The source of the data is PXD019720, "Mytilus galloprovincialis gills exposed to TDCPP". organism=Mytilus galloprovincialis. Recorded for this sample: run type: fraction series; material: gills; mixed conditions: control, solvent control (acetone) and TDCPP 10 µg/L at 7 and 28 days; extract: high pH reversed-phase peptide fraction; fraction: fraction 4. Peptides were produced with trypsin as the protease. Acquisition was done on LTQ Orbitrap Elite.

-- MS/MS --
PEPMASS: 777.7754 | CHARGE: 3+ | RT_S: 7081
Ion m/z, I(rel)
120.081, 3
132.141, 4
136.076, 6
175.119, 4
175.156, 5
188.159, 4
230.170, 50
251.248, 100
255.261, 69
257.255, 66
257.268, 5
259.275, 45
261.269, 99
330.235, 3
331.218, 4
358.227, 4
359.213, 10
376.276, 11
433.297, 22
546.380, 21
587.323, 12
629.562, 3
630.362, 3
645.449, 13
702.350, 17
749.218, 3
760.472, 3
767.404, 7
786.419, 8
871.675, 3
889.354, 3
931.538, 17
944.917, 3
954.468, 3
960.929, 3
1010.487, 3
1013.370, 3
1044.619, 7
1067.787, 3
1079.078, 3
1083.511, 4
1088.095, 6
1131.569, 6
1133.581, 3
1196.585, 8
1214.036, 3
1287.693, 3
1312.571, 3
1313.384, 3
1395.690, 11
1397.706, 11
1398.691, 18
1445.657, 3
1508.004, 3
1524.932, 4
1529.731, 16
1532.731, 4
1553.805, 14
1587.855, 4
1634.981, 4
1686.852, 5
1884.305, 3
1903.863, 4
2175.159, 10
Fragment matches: 376.276 = y1 +K(+229.16) | 433.297 = y2 +G | 546.380 = y3 +I | 645.449 = y4 +V | 760.472 = y5 +D | 931.538 = y7 +GN | 1044.619 = y8 +I | 359.213 = b1 +(+229.16)-E | 587.323 = b3 +LD | 702.350 = b4 +D | 1287.693 = b7 +K(+229.16)NN | 786.419 = b10^2 +IGN | 1686.852 = b11 +D | 331.218 = a1 | 230.170 = cleaved tag
What it could be:
  (+229.16)-ELDDK(+229.16)NNIGNDVIGK(+229.16) [99%]
Modifications: a TMT 6/10/11-plex tag on the N-terminus, a TMT 6/10/11-plex tag on K5 and a TMT 6/10/11-plex tag on K15; Molecular formula: C92[13C]12H174N23[15N]3O33; Monoisotopic mass: 2330.3050 Da; Error: -0.3 ppm; Bond coverage: 10 of 14; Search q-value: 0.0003; From protein: IQ motif and ankyrin repeat domain-containing protein (MGAL_10B043420, A0A8B6H5N0); Residues: 173-187; Species: Mytilus galloprovincialis; Order taken from the database: L2-D3, K5-N7, G9-N10